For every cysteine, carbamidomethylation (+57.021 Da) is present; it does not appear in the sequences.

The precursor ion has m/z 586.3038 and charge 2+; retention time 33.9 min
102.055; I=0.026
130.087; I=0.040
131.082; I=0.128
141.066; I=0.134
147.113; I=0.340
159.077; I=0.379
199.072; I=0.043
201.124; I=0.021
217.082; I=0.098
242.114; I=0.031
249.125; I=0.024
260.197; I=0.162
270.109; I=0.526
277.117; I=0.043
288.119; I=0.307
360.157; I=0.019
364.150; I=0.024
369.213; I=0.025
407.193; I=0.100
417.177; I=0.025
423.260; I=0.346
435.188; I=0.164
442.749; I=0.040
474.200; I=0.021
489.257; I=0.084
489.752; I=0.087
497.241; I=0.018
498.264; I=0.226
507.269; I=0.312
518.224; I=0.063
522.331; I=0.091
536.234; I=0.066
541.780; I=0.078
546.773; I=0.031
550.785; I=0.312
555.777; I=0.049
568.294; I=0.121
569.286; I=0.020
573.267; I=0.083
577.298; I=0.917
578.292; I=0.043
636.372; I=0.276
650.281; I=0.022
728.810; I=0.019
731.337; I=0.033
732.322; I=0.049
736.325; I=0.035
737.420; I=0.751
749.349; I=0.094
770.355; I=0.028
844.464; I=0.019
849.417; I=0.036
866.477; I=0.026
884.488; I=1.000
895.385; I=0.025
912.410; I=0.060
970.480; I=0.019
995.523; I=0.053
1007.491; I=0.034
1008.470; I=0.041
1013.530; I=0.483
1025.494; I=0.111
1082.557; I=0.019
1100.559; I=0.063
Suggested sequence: ASEFTNVYIK
ID confidence: very high
Other contenders: none found
Mods: none
Formula: C54H82N12O17
Mass error: +0.8 ppm
Intensity explained: 91%
Neutral mass: 1170.593 Da
Residues whose order the peaks leave open: none
Peaks accounted for:
102.055; I=0.026 (imm E)
130.087; I=0.040 (y1-NH3)
131.082; I=0.128 (a2)
141.066; I=0.134 (b2-H2O)
147.113; I=0.340 (y1)
159.077; I=0.379 (b2)
199.072; I=0.043 (internal SE-H2O)
201.124; I=0.021 (unknown)
217.082; I=0.098 (internal SE)
242.114; I=0.031 (unknown)
249.125; I=0.024 (internal FT)
260.197; I=0.162 (y2)
270.109; I=0.526 (b3-H2O)
277.117; I=0.043 (internal EF)
288.119; I=0.307 (b3)
360.157; I=0.019 (unknown)
364.150; I=0.024 (internal SEF)
369.213; I=0.025 (y6^2)
407.193; I=0.100 (a4)
417.177; I=0.025 (b4-H2O)
423.260; I=0.346 (y3)
435.188; I=0.164 (b4)
442.749; I=0.040 (y7^2)
474.200; I=0.021 (unknown)
489.257; I=0.084 (unknown)
489.752; I=0.087 (unknown)
497.241; I=0.018 (unknown)
498.264; I=0.226 (y8-H2O^2)
507.269; I=0.312 (y8^2)
518.224; I=0.063 (b5-H2O)
522.331; I=0.091 (y4)
536.234; I=0.066 (b5)
541.780; I=0.078 (y9-H2O^2)
546.773; I=0.031 (unknown)
550.785; I=0.312 (y9^2)
555.777; I=0.049 (unknown)
568.294; I=0.121 (unknown)
569.286; I=0.020 (unknown)
573.267; I=0.083 (unknown)
577.298; I=0.917 (precursor-H2O^2)
578.292; I=0.043 (unknown)
636.372; I=0.276 (y5)
650.281; I=0.022 (b6)
728.810; I=0.019 (unknown)
731.337; I=0.033 (b7-H2O)
732.322; I=0.049 (b7-NH3)
736.325; I=0.035 (unknown)
737.420; I=0.751 (y6)
749.349; I=0.094 (b7)
770.355; I=0.028 (unknown)
844.464; I=0.019 (unknown)
849.417; I=0.036 (unknown)
866.477; I=0.026 (y7-H2O)
884.488; I=1.000 (y7)
895.385; I=0.025 (b8-NH3)
912.410; I=0.060 (b8)
970.480; I=0.019 (unknown)
995.523; I=0.053 (y8-H2O)
1007.491; I=0.034 (b9-H2O)
1008.470; I=0.041 (b9-NH3)
1013.530; I=0.483 (y8)
1025.494; I=0.111 (b9)
1082.557; I=0.019 (y9-H2O)
1100.559; I=0.063 (y9)

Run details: Sample details: run type: standard. Fragmentation | HCD. These are synthetic peptides, not a digest.